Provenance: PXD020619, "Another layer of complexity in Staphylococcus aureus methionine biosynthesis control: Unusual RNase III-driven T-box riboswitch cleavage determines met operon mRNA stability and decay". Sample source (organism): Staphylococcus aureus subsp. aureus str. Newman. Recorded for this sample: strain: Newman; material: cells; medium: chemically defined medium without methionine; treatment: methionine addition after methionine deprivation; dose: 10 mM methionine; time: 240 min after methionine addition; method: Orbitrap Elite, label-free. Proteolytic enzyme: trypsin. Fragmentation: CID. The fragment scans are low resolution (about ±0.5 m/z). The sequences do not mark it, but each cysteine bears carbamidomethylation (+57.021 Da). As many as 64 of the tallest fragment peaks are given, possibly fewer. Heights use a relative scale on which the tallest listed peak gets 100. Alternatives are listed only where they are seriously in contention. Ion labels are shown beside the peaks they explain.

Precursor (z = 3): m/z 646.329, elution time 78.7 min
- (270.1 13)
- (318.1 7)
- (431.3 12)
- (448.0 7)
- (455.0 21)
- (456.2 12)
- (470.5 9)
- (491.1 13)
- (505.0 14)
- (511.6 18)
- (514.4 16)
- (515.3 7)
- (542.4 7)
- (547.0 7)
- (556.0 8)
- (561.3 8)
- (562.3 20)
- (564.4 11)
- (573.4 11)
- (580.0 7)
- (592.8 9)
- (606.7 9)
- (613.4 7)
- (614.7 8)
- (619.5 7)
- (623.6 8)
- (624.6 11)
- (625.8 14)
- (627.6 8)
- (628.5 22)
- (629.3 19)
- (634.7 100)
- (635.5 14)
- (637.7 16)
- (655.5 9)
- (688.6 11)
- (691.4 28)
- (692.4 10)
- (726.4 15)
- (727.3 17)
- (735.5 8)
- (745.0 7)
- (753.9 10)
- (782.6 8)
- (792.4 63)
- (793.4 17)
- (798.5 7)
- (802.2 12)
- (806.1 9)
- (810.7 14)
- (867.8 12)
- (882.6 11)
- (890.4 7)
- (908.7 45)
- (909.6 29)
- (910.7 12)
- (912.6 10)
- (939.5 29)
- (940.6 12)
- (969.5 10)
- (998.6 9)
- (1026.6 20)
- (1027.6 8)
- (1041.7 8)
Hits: no peptide assigned
Observed mass: 1935.965 Da